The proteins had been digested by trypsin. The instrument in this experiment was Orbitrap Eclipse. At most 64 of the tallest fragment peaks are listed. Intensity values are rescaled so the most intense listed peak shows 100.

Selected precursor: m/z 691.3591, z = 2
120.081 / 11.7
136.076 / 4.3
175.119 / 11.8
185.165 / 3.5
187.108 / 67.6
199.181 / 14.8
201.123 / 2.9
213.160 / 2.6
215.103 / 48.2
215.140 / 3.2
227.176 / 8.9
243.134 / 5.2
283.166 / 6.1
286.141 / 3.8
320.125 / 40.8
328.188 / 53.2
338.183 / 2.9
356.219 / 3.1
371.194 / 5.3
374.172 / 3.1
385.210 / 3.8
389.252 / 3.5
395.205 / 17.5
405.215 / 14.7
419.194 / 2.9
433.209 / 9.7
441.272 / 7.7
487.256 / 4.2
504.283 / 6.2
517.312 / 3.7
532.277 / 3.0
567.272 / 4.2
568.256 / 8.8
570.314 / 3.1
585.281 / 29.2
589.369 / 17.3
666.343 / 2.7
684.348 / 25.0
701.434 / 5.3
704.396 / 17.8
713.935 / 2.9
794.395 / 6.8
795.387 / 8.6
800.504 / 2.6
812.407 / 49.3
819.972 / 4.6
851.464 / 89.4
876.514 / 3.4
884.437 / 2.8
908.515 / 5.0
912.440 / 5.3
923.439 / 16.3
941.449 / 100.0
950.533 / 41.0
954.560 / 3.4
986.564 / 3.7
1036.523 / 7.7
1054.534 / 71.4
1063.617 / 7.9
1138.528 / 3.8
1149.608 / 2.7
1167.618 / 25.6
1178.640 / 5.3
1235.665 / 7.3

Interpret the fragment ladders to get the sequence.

Neutral mass 1380.704 Da (precursor m/z 691.3591, 2+).

y series, read from the C-terminus, beginning at water plus a proton (19.018):
y1 175.119: +156.101 = R
y2 338.183: +163.064 = Y
y3 395.205: +57.022 = G
y4 585.281: +190.076 = W(+3.99)
y5 684.348: +99.067 = V
y6 812.407: +128.059 = Q
y7 941.449: +129.042 = E
y8 1054.534: +113.085 = L/I
y9 1167.618: +113.084 = L/I
Step from the final y ion to the whole peptide (MH+): 214.09 = a gap (could be D + V, in either order)

b ladder as read from the N-terminus, with a proton (1.007) as the base:
b2 215.103: +214.096 = a gap (could be D + V, in either order)
b3 328.188: +113.085 = L/I
b4 441.272: +113.084 = L/I
b5 570.314: +129.042 = E

Putting the steps together: <214.096>LLEQVW(kyn)GYR. This is not a full sequence. L stands for leucine or isoleucine, which have the same mass.

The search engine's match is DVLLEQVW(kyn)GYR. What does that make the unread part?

214.096 = DV (calculated 214.095)
Whole peptide: calculated 1380.704 Da, measured 1380.704.

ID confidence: good
Assigned peaks: 941.449 -> y7; 1054.534 -> y8; 187.108 -> a2; 328.188 -> b3; 812.407 -> y6; 215.103 -> b2; 585.281 -> y4; 1167.618 -> y9; 684.348 -> y5; 395.205 -> y3; 923.439 -> y7-H2O; 199.181 -> int(LL-CO); 175.119 -> y1; 227.176 -> int(LL); 568.256 -> y4-NH3; 795.387 -> y6-NH3; 1036.523 -> y8-H2O; 441.272 -> b4; 371.194 -> int(LEQ); 243.134 -> int(LE); 136.076 -> imm(Y); 567.272 -> y4-H2O; 185.165 -> int(VL-CO); 215.140 -> int(LE-CO); 356.219 -> int(LLE); 570.314 -> b5; 338.183 -> y2; 1149.608 -> y9-H2O; 213.160 -> int(VL)